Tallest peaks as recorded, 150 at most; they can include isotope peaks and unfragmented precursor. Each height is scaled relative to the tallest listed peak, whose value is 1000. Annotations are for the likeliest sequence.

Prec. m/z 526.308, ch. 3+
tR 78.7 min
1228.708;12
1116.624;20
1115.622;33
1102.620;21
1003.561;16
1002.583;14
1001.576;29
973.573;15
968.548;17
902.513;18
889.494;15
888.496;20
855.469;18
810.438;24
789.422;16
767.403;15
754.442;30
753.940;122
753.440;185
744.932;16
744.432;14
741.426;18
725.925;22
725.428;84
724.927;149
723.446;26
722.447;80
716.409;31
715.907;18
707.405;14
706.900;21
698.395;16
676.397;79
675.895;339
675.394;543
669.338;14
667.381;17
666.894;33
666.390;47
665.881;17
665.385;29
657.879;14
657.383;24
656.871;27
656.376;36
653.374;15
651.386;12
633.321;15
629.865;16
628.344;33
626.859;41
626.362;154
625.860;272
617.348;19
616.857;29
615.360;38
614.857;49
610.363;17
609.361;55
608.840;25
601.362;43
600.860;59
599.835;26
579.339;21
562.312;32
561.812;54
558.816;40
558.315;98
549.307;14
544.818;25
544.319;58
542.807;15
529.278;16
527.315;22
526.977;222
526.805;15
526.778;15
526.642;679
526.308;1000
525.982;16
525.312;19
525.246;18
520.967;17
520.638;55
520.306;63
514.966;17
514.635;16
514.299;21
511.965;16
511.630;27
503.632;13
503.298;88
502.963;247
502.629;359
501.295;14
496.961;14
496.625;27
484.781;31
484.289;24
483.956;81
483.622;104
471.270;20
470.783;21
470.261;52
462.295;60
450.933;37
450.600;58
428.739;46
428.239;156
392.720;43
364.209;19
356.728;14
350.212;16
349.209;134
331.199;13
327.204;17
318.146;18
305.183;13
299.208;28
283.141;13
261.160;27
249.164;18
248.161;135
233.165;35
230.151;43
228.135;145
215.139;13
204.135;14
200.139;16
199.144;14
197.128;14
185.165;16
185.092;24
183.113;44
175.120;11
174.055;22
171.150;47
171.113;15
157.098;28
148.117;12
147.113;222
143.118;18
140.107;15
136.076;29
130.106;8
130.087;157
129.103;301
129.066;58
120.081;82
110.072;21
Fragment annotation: 147.11: y1 +K | 248.16: y2 +T | 349.21: y3 +T | 462.30: y4 +I | 609.36: y5 +F | 305.18: y5²⁺ | 722.45: y6 +L | 561.81: y9²⁺ +RED | 625.86: y10²⁺ +K | 675.39: y11²⁺ +V | 450.60: y11³⁺ | 724.93: y12²⁺ +V | 483.62: y12³⁺ | 753.44: y13²⁺ +G | 502.63: y13³⁺ | 129.07: b2 +AG | 228.14: b3 +V | 327.20: b4 +V | 855.47: b8 | 428.24: b8²⁺ | 968.55: b9 +L | 484.78: b9²⁺ | 1115.62: b10 +F | 558.32: b10²⁺ | 1228.71: b11 +I | 614.86: b11²⁺ | 665.39: b12²⁺ +T | 715.91: b13²⁺ +T | 129.10: y1-H2O | 130.09: y1-NH3 | 230.15: y2-H2O | 331.20: y3-H2O | 616.86: y10-H2O²⁺ | 617.35: y10-NH3²⁺ | 666.39: y11-H2O²⁺ | 716.41: y12-NH3²⁺ | 744.43: y13-H2O²⁺ | 744.93: y13-NH3²⁺ | 549.31: b10-H2O²⁺ | 656.38: b12-H2O²⁺ | 706.90: b13-H2O²⁺ | 200.14: a3 | 299.21: a4 | 520.31: p-H2O³⁺ | 526.31: p³⁺ | 157.10: int GV | 171.15: int VV-CO | 197.13: int IT-H2O | 199.14: int VV | 215.14: int IT | 233.17: int LF-CO | 261.16: int LF | 529.28: int KRED | 120.08: Imm-F | 130.11: y1-H2O iso1 | 148.12: y1 iso1 | 249.16: y2 iso1 | 350.21: y3 iso1 | 428.74: b8²⁺ iso1 | 450.93: y11³⁺ iso1 | 483.96: y12³⁺ iso1 | 484.29: y12³⁺ iso2 | 502.96: y13³⁺ iso1 | 503.30: y13³⁺ iso2 | 503.63: y13³⁺ iso3 | 520.64: p-H2O³⁺ iso1 | 520.97: p-H2O³⁺ iso2 | 526.64: p³⁺ iso1 | 526.98: p³⁺ iso2 | 527.32: p³⁺ iso3 | 558.82: b10²⁺ iso1 | 562.31: y9²⁺ iso1 | 610.36: y5 iso1 | 615.36: b11²⁺ iso1 | 626.36: y10²⁺ iso1 | 626.86: y10²⁺ iso2 | 656.87: b12-H2O²⁺ iso1 | 665.88: b12²⁺ iso1 | 666.89: y11-H2O²⁺ iso1 | 675.90: y11²⁺ iso1 | 676.40: y11²⁺ iso2 | 707.41: b13-H2O²⁺ iso1 | 723.45: y6 iso1 | 725.43: y12²⁺ iso1 | 725.93: y12²⁺ iso2 | 753.94: y13²⁺ iso1 | 754.44: y13²⁺ iso2 | 1116.62: b10 iso1
Interpretation: AGVVKREDLFITTK
Estimated probability: 0.99
PTMs: none
Molecular formula: C71H121N19O21
Monoisotopic mass: 1575.8984 Da
Explained intensity: 86%
Cleavages seen: 11 of 13
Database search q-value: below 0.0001
Protein: Aldo-keto reductase family 1 member C13 (Akr1c13, Q8VC28)
Position in protein: 71-84
Organism: Mus musculus
Neutral mass: 1575.902 Da

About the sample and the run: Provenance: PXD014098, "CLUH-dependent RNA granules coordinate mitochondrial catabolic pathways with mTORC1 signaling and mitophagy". The origin of the sample is Mus musculus. The sample: material: primary hepatocytes; genotype: liver-specific Cluh knockout. Protease for the digest: trypsin. The spectra come from Q Exactive, and fragmentation was by HCD.